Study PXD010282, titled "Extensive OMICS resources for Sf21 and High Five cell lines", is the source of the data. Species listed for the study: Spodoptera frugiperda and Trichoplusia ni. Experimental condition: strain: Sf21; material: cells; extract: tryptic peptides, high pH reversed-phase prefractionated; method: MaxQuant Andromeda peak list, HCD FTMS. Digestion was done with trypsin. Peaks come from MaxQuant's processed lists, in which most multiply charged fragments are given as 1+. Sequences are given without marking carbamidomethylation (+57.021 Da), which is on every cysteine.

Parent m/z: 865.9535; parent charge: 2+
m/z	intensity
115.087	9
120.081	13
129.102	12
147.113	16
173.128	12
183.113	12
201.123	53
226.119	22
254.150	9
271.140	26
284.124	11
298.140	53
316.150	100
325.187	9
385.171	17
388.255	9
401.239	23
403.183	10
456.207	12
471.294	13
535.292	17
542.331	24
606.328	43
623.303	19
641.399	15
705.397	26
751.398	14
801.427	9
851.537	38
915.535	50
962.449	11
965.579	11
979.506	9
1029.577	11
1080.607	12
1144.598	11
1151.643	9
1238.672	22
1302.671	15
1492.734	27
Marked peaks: 316.150: b3 | 298.140: b3-18 | 201.123: b2 | 915.535: y8 | 606.328: y5 | 851.537: y8-64 | 705.397: y6 | 542.331: y5-64 | 1238.672: y12-64 | 535.292: y4 | 147.113: y1 | 641.399: y6-64 | 1302.671: y12 | 471.294: y4-64 | 129.102: y1-18 | 183.113: b2-18 | 173.128: a2 | 1080.607: y10-64 | 965.579: y9-64 | 1029.577: y9 | 1144.598: y10 | 403.183: int. SDIS | 1151.643: y11-64 | 325.187: int. NPI | 388.255: y3
Match: ISDISADNPIVAM[+15.9949]QIK 0.99
PTMs: oxidation on M13; Formula: C74H127N19O26S; Calculated monoisotopic mass: 1729.8920 Da; Backbone bonds with an ion: 11 of 15; Measured neutral mass: 1729.892 Da; Residues the ladder does not order: I1-S2, S5-A6, P9-I10, Q14-I15